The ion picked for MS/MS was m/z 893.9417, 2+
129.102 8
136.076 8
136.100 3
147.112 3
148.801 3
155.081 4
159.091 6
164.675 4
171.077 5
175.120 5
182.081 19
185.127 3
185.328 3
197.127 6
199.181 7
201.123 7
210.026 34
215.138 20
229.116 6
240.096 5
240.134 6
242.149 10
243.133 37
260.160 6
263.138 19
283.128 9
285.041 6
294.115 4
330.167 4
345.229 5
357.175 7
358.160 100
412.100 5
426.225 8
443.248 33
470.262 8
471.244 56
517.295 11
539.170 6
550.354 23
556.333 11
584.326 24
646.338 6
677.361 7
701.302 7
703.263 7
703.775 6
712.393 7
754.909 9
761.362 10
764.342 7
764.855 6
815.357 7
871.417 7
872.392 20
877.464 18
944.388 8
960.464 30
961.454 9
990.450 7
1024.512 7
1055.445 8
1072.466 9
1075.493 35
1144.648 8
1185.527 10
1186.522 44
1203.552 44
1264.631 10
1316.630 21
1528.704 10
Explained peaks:
358.160 b3+
471.244 b4+
1186.522 y10-NH3+
1203.552 y10+
243.133 b2+
1075.493 y9+
443.248 a4+
960.464 y8+
584.326 b5+
1316.630 y11+
215.138 a2+
872.392 y7-NH3+
517.295 y4+
556.333 a5+
1185.527 y10-H2O+
242.149 y2-H2O+
761.362 y6+
470.262 internal-DLLQ
201.123 internal-DL-CO
712.393 b6+
871.417 y7-H2O+
357.175 internal-LQD
229.116 internal-DL
260.160 y2+
646.338 y5+
330.167 a3+
Matches:
1. LEDLLQDAQDEKEQL (very strong)
Mods: none
Elemental formula: C75H123N19O31
Cleavages seen: 10 of 14
Precursor neutral mass: 1785.869 Da
Peptide ends: one end was not made by the enzyme

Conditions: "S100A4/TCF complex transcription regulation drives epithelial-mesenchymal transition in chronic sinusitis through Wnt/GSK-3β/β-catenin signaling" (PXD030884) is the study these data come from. The sample material stems from Homo sapiens. Conditions of this sample: material: nasal mucosa tissue; clinical group: chronic rhinosinusitis. Protease: trypsin. Note that the data were acquired on Q Exactive HF with HCD fragmentation.